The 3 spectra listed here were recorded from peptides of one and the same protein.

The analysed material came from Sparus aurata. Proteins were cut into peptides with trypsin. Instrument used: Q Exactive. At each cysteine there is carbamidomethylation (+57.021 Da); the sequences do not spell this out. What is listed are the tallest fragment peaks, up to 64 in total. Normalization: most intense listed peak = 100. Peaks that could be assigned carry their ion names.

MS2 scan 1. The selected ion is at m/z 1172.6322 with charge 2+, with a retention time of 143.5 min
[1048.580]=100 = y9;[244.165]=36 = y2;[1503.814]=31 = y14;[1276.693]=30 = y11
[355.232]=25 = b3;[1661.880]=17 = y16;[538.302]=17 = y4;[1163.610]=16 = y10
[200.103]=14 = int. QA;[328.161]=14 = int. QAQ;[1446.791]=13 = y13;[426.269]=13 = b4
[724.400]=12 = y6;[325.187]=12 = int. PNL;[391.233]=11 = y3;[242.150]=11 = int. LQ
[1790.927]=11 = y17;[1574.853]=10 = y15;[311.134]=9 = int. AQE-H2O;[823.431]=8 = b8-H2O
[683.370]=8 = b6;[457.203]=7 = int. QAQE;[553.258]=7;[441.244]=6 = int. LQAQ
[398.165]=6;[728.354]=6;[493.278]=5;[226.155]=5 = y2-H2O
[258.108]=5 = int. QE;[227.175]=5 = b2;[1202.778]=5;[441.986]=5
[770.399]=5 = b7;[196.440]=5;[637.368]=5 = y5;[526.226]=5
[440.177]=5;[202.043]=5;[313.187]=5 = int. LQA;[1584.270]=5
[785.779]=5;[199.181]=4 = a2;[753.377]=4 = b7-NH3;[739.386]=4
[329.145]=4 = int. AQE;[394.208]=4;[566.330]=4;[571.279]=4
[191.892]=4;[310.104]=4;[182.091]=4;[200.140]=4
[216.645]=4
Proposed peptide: LLQAQESAGGILDPNLSVFFPK
Assignment confidence: 0.99
Alternative assignments: none

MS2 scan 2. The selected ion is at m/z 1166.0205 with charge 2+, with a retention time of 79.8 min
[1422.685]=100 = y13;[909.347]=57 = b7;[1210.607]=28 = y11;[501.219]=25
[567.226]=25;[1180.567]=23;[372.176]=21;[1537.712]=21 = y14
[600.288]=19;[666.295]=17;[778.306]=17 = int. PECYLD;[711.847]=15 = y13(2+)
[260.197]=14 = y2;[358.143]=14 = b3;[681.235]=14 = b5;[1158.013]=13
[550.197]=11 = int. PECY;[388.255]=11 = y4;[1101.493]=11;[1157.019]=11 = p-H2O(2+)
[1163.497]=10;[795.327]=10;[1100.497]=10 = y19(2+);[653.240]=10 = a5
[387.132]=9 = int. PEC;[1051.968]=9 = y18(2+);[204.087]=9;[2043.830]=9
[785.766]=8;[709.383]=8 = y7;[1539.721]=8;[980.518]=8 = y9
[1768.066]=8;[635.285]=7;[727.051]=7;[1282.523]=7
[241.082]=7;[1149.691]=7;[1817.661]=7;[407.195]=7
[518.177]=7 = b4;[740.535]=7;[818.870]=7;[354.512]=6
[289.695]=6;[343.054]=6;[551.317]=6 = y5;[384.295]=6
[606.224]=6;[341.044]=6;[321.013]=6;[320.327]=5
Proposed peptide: MPECYLDPDTERDASYGALK
Assignment confidence: 0.99
Alternative assignments: none

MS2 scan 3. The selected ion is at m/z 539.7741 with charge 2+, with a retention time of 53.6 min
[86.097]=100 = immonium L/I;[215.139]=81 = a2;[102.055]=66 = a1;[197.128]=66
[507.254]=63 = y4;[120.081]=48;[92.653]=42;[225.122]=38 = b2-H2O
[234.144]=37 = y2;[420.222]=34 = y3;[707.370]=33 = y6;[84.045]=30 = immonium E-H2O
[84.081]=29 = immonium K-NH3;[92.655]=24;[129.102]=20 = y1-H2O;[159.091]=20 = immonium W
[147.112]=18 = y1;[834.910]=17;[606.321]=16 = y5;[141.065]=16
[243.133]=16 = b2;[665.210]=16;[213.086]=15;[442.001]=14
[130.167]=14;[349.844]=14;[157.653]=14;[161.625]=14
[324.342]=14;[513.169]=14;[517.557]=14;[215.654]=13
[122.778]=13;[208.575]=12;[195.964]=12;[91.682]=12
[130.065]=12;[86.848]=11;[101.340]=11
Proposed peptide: ELETVSWSK
Assignment confidence: 0.99
Alternative assignments: none

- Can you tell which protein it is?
  Desmoplakin b (LOC115591463, A0A671W225).